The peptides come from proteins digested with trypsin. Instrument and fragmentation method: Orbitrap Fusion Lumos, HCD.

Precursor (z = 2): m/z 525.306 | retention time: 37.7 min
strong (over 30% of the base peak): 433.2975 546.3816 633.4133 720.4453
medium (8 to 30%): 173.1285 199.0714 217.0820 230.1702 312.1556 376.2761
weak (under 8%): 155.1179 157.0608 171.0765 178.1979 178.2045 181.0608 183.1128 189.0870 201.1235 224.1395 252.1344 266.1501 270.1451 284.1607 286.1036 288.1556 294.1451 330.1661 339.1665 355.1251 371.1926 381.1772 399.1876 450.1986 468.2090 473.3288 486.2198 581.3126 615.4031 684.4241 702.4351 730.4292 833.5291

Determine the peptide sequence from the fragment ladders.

With m/z 525.306 and charge 2+, the precursor has a neutral mass of 1048.597 Da.

y ions read from the C-terminal end; the starting point is water plus a proton (19.018):
y1 376.2761: +357.2583 = K(+229.16)
y2 433.2975: +57.0214 = G
y3 546.3816: +113.0841 = L/I
y4 633.4133: +87.0317 = S
y5 720.4453: +87.0320 = S
y6 833.5291: +113.0838 = L/I
From the last y ion to the intact peptide (MH+): 216.08 = possibly D + T, or E + S

b series (read from the N-terminus; start 1.007, a proton):
b2 217.0820: +216.0747 = possibly D + T, or E + S
b3 330.1661: +113.0841 = L/I

These singly charged ions give only part of the sequence: {216.0747}LSSLGK[TMT6plex]. I and L are not distinguished.

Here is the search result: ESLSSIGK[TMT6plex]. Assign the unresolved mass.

Gap 216.0747 -> ES (216.075)
Total: 1048.597 Da calculated, 1048.597 Da from the precursor.

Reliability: firm
Fragment assignments:
- 173.13: internal SL-CO
- 183.11: internal SL-H2O
- 189.09: a2
- 199.07: b2-H2O
- 201.12: internal SL
- 217.08: b2
- 230.17: whole tag
- 270.15: internal SLS-H2O
- 288.16: internal SLS
- 312.16: b3-H2O
- 330.17: b3
- 376.28: y1
- 399.19: b4-H2O
- 433.30: y2
- 486.22: b5-H2O
- 546.38: y3
- 615.40: y4-H2O
- 633.41: y4
- 702.44: y5-H2O
- 720.45: y5
- 833.53: y6